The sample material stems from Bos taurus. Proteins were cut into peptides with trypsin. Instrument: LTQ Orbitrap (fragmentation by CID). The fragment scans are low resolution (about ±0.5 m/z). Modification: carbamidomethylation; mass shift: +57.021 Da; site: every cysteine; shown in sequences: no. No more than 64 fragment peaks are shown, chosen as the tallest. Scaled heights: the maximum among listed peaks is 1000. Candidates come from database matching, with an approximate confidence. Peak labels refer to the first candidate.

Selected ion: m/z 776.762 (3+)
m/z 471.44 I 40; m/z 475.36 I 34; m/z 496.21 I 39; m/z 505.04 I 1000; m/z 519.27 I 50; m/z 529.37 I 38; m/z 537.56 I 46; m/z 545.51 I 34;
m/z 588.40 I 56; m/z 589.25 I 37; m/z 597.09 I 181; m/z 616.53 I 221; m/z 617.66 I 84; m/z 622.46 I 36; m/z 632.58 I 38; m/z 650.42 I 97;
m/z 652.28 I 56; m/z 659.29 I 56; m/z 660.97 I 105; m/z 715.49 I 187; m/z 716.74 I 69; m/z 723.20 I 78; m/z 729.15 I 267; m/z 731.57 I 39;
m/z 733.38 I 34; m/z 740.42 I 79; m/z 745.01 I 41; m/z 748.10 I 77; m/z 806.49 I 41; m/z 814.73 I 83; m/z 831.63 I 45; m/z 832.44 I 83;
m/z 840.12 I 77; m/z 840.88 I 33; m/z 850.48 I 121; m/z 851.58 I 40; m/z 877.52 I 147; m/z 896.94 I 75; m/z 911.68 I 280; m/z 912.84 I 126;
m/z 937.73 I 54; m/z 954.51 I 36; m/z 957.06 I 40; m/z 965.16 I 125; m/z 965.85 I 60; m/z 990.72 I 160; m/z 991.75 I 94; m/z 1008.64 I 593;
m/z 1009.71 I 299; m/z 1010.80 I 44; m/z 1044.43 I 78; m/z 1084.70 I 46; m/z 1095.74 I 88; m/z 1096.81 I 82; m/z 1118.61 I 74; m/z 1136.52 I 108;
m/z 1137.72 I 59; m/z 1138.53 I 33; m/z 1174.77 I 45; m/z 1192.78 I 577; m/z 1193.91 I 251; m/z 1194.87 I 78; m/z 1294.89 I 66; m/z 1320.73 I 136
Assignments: 529.37 [y5], 616.53 [y6 +S], 715.49 [y7 +V], 814.73 [y8 +V], 911.68 [y9 +P], 1095.74 [y11 +SP], 1192.78 [y12 +P], 597.09 [y12(2+)], 840.12 [y17(2+)], 965.16 [y19(2+) +HL], 729.15 [y22(3+) +PGT], 650.42 [b7], 850.48 [b9 +TV], 1320.73 [b14], 1174.77 [y12-H2O], 519.27 [b6-H2O], 832.44 [b9-H2O], 622.46 [a7], 505.04 [b11(2+) or y10(2+)], 660.97 [b14(2+) or y13(2+)], 990.72 [y10-H2O or b11-H2O], 1008.64 [y10 or b11], 851.58 [b9 13C], 912.84 [y9 13C], 1193.91 [y12 13C]
Peptide candidates:
* SGPGTHLTVSAKPSPPVVSGPTVR - 0.99
Chemical formula: C102H170N30O32
Monoisotopic mass: 2327.2597 Da
Share of listed intensity explained: 66%
Organism: Bos taurus
Measured neutral mass: 2327.264 Da